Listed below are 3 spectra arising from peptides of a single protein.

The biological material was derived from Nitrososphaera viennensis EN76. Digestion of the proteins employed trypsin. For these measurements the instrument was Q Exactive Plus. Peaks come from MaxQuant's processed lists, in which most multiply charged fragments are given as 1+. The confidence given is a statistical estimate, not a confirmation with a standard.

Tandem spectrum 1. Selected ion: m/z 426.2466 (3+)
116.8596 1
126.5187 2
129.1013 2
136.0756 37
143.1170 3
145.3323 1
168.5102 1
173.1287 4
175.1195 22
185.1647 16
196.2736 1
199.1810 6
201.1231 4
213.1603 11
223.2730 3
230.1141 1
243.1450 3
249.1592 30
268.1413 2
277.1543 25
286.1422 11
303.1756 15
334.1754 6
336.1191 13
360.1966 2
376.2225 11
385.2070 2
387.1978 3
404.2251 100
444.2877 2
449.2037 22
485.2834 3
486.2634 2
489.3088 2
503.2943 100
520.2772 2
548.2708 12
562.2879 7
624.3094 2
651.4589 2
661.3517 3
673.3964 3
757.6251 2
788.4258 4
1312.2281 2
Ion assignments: 136.08 [immonium Y]; 173.13 [int VT-CO]; 175.12 [y1]; 185.16 [int LV-CO]; 201.12 [int VT]; 213.16 [int LV]; 230.11 [int TQ]; 243.15 [y4-H2O 2+]; 249.16 [a2]; 277.15 [b2]; 286.14 [int IDG]; 303.18 [y2]; 376.22 [b3]; 385.21 [int VIDG]; 387.20 [y3-NH3]; 404.23 [y3]; 485.28 [y4-H2O]; 486.26 [y4-NH3]; 489.31 [b4]; 503.29 [y4]; 661.35 [b6]; 673.40 [y6]; 788.43 [y7]
Potential peptides:
1. YLVIDGIVTQR, 0.99

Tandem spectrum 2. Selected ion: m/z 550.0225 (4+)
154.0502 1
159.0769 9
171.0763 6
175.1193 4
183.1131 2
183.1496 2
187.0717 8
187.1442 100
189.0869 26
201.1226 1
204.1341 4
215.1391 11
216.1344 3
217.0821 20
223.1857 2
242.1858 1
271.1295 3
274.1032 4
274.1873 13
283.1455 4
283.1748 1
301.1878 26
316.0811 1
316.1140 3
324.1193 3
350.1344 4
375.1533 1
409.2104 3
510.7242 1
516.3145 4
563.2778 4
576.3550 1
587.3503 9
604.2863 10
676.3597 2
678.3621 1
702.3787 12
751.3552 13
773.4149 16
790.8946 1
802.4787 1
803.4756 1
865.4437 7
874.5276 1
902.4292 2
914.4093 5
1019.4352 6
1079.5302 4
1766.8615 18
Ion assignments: 159.08 [int AS]; 183.11 [int IS-H2O]; 187.07 [int EG]; 187.14 [a2]; 189.09 [int SE-CO]; 201.12 [int IS]; 204.13 [y2]; 215.14 [b2]; 216.13 [int SK]; 217.08 [int SE]; 242.19 [int LK]; 274.10 [int SEG]; 283.17 [y3-H2O]; 301.19 [y3]; 316.11 [int EGE]; 350.13 [int YDA]; 516.31 [y5]; 587.35 [y6]; 702.38 [y7]; 865.44 [y8]; 1079.53 [y10]; 1766.86 [y16]
Potential peptides:
1. TISEGEEMLKDVYDASKPGK, 0.99

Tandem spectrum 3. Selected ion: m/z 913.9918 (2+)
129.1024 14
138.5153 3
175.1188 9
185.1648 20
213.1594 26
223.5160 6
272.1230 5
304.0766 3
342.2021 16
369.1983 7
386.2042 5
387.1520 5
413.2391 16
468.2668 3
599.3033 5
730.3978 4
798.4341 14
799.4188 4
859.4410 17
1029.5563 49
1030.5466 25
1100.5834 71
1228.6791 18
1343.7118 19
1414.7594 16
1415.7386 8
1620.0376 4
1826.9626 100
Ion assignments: 175.12 [y1]; 185.16 [a2]; 213.16 [b2]; 272.12 [int EAA]; 342.20 [b3]; 369.20 [y3]; 386.20 [int AADK]; 387.15 [int EAAD]; 413.24 [b4]; 468.27 [y4]; 599.30 [b6]; 730.40 [y6]; 798.43 [b8]; 859.44 [y7]; 1100.58 [y10]; 1228.68 [y11]; 1343.71 [y12]; 1826.96 [p]
Potential peptides:
1. LVEAADKAGIEYVVGHR, 0.99

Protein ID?
DNA primase DnaG (dnaG, A0A060HGP2).

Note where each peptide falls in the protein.
TISEGEEMLKDVYDASKPGK (114-133), YLVIDGIVTQR (410-420), LVEAADKAGIEYVVGHR (421-437).

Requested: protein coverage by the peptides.
Residue count: 48 covered of 458 total (10%).